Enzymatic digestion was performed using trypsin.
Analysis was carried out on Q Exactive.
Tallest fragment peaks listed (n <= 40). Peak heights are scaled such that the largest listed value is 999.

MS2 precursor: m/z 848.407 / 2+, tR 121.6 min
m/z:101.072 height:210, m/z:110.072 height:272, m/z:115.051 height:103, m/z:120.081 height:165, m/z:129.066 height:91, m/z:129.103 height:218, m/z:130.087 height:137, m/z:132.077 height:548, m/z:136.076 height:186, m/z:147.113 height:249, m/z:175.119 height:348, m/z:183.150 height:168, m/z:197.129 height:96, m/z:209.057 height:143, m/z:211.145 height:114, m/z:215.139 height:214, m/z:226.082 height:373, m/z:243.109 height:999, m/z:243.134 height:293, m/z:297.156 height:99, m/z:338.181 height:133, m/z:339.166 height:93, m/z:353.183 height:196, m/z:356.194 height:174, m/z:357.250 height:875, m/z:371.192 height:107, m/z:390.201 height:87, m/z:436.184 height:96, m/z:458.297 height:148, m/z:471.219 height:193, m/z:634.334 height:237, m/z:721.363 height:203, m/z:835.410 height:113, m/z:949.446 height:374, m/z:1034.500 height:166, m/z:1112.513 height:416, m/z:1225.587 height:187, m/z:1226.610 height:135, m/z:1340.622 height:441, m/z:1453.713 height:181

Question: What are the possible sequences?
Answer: NQIDLYNNSPQAYR, 99%

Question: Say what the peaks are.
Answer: 175.12 is y1, 338.18 is y2, 634.33 is y5, 721.36 is y6, 835.41 is y7, 949.45 is y8, 1112.51 is y9, 1225.59 is y10, 1340.62 is y11, 1453.71 is y12, 243.11 is b2, 356.19 is b3, 471.22 is b4, 226.08 is b2-NH3, 339.17 is b3-NH3, 297.16 is internal PQA, 101.07 is imm. Q, 136.08 is imm. Y